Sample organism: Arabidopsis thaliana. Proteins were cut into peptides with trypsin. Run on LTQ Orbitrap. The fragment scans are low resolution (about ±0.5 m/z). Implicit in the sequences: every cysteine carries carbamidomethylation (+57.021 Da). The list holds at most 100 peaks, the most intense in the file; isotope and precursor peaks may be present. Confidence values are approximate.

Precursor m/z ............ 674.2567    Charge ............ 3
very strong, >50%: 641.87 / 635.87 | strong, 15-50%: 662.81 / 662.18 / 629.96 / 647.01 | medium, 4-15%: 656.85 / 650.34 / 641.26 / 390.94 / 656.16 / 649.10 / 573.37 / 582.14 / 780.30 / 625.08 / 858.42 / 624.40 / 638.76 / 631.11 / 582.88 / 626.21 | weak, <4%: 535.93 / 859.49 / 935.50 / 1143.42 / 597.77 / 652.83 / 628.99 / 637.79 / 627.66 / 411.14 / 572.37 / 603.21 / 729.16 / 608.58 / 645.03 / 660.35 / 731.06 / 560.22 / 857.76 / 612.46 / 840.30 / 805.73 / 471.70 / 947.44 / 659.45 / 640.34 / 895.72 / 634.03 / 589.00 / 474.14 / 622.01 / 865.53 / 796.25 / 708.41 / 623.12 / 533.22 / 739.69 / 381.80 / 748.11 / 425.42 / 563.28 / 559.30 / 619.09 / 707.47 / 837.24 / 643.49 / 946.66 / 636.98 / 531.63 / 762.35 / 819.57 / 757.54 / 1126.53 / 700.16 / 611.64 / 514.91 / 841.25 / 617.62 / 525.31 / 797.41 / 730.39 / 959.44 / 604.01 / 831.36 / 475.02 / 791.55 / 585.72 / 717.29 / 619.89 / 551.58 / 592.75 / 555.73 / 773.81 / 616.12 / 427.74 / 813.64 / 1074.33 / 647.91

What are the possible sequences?
- EEHSFVETDS(+79.97)PGTNS(+79.97)PK (prob. 0.98)

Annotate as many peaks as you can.
  641.87 prec-H3PO4+++
  629.96 b5
  647.01 y11++
  390.94 y7++
  649.10 b12-H3PO4++
  780.30 y7
  858.42 b7
  631.11 b5 M+1
  859.49 b7 M+1
  1143.42 b10-H3PO4
  597.77 y11-H3PO4++
  411.14 y3
  572.37 b10-H3PO4++
  729.16 b6
  805.73 b14++
  947.44 y8
  474.14 y8++
  533.22 y10-H3PO4++

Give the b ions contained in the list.
b5, b6, b7 and b14.

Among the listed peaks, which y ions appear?
y3, y7, y8 and y11.

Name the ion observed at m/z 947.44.
The peak at m/z 947.44 comes from y8, that is, the last 8 residues (SPGTNSPK), charge 1+.

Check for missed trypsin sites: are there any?
None.